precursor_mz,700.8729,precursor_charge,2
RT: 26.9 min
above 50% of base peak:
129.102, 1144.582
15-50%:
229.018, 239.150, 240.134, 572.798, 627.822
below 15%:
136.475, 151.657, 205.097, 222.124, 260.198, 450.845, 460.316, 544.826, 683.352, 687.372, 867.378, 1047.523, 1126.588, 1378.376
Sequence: KQPGNETADTVLK [90%]
Modified residues: none
Elemental formula: C59H101N17O22
Theoretical neutral mass: 1399.7307 Da
Precursor error: +0.4 ppm
Backbone bonds with an ion: 5 of 12
Protein: Prefoldin subunit 3 (VBP1, P61758)
Location: 39-51
Measured neutral mass: 1399.731 Da
Ion assignments: y1-H2O (129.102), b2-H2O (239.150), b2-NH3 (240.134), y2 (260.198), y4 (460.316), y11²⁺ (572.798), b12²⁺ (627.822), y10 (1047.523), y11-H2O (1126.588), y11 (1144.582)

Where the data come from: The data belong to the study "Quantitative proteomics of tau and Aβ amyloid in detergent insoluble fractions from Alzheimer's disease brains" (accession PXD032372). The material is from Homo sapiens. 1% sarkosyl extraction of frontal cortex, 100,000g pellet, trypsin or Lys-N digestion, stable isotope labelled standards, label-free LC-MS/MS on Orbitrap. Recorded for this sample: material: frontal cortex; clinical group: Alzheimer's disease. Proteins were subjected to digestion with Lys-N. The measurements used Orbitrap Eclipse as the mass spectrometer and HCD for fragmentation.